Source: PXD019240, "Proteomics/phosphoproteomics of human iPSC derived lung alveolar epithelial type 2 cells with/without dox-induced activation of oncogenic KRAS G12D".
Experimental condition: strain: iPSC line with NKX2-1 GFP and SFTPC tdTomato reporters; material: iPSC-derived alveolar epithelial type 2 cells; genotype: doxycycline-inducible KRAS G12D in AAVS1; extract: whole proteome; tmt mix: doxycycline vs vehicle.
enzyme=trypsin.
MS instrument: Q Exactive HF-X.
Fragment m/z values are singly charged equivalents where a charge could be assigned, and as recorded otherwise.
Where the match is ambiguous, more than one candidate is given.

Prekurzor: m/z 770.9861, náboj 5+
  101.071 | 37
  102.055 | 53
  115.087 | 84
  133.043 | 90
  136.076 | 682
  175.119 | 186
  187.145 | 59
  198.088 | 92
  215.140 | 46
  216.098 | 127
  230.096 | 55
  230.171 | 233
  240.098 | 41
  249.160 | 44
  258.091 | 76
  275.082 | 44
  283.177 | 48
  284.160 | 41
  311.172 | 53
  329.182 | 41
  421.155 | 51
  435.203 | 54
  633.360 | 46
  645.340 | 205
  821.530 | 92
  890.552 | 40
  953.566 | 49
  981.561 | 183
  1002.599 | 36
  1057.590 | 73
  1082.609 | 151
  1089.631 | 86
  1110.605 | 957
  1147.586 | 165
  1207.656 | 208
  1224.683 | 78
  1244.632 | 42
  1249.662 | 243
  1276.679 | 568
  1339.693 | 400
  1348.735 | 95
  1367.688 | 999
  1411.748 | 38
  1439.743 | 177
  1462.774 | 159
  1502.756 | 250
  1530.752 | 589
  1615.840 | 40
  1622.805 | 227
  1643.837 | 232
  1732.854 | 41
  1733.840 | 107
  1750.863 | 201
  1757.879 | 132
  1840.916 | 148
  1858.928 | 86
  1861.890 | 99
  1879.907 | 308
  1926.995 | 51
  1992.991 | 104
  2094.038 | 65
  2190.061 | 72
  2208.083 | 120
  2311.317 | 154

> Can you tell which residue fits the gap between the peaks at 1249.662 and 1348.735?
The peaks are 99.073 apart, matching valine (V) with residue mass 99.068.

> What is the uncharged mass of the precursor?
Evaluating 5 × (m/z − 1.00728) gives 3849.894 Da.

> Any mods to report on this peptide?
Yes. Modification(s): a TMT 6/10/11-plex tag on the N-terminus, a TMT 6/10/11-plex tag on K1, carbamidomethylation on C4, carbamidomethylation on C7, carbamidomethylation on C15, carbamidomethylation on C18 and a TMT 6/10/11-plex tag on K20.

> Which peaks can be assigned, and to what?
| m/z | ion |
|---|---|
| 175.119 | y1 +R |
| 435.203 | y3 +ME |
| 645.340 | y5 +PI |
| 1002.599 | y6 +K[TMT6plex] |
| 1089.631 | y7 +S |
| 1249.662 | y8 +C[Carbamidomethyl] |
| 1348.735 | y9 +V |
| 1462.774 | y10 +N |
| 1622.805 | y11 +C[Carbamidomethyl] |
| 1750.863 | y12 +Q |
| 1879.907 | y13 +E |
| 1992.991 | y14 +L |
| 2094.038 | y15 +T |
| 2208.083 | y16 +N |
| 821.530 | b3 +[TMT6plex]-K[TMT6plex]AY |
| 981.561 | b4 +C[Carbamidomethyl] |
| 1110.605 | b5 +E |
| 1207.656 | b6 +P |
| 1367.688 | b7 +C[Carbamidomethyl] |
| 1530.752 | b8 +Y |
| 1643.837 | b9 +I |
| 1757.879 | b10 +N |
| 1858.928 | b11 +T |
| 1732.854 | y12-H2O |
| 1733.840 | y12-NH3 |
| 1861.890 | y13-H2O |
| 2190.061 | y16-H2O |
| 1840.916 | b11-H2O |
| 953.566 | a4 |
| 1082.609 | a5 |
| 1339.693 | a7 |
| 1502.756 | a8 |
| 1615.840 | a9 |
| 187.145 | TL-CO internal |
| 198.088 | NT-H2O internal |
| 215.140 | TL internal |
| 216.098 | NT internal |
| 230.096 | PC[Carbamidomethyl]-CO internal |
| 258.091 | PC[Carbamidomethyl] internal |
| 275.082 | C[Carbamidomethyl]N internal |
| 311.172 | INT-H2O internal |
| 329.182 | INT internal |
| 421.155 | PC[Carbamidomethyl]Y internal |
| 101.071 | Imm-Q |
| 102.055 | Imm-E |
| 133.043 | Imm-C(cam) |
| 136.076 | Imm-Y |
| 230.171 | tag ion |

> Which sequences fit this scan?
{"[TMT6plex]-K[TMT6plex]AYC[Carbamidomethyl]EPC[Carbamidomethyl]YINTLEQC[Carbamidomethyl]NVC[Carbamidomethyl]SK[TMT6plex]PIMER": "99%"}